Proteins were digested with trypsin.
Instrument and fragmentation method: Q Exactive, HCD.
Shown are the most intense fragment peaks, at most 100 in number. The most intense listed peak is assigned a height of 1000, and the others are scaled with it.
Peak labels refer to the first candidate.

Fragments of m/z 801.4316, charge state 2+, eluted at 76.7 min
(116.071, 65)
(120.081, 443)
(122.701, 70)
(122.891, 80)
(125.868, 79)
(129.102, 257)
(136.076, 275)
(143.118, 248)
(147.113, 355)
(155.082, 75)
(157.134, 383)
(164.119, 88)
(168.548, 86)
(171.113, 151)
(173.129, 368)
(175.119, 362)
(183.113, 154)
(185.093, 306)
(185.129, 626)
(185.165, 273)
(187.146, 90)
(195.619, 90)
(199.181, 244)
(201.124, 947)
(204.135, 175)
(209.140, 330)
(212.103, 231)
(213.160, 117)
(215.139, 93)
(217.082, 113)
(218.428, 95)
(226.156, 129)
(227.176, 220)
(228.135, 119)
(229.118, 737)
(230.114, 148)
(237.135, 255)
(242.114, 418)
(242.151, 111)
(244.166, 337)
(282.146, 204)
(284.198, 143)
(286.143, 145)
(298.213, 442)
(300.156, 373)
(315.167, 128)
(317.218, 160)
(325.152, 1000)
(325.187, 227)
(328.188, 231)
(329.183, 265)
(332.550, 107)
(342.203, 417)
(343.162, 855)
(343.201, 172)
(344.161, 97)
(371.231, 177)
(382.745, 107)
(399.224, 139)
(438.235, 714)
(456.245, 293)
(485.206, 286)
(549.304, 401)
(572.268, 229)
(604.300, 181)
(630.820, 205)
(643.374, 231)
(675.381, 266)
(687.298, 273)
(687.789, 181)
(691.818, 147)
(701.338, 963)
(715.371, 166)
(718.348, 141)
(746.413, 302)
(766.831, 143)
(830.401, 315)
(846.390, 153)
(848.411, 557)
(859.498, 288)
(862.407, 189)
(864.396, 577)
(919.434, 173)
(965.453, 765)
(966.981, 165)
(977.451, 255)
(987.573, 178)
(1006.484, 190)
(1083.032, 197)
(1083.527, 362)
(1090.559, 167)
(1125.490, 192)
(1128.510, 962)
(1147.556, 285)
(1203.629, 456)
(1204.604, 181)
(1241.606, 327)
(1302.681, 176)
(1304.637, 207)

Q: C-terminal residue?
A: Lysine, written K.

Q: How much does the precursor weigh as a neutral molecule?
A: M = (m/z − 1.00728) × 2 = 1600.849 Da.

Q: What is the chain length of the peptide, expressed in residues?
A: Residues: 15.

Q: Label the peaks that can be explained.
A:
y1	147.11
y2	244.17
y6	675.38
y7	746.41
y8	859.50
y9	987.57
y11	1203.63
y12	1302.68
b2	229.12
b3	300.16
b4	399.22
y1-H2O	129.10
y2-H2O	226.16
b3-H2O	282.15
a2	201.12
a4	371.23
immonium F	120.08

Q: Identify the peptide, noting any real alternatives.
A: EVAVDTQLAGFNLPK
Confidence: high, 99%
Other candidates: none

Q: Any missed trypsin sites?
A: Zero.

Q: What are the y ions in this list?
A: y1, y2, y6, y7, y8, y9, y11 and y12.

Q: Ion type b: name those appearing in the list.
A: b2, b3 and b4.

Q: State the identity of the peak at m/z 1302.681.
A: The peak at m/z 1302.681 is y12: the last 12 residues (VDTQLAGFNLPK), charge 1+.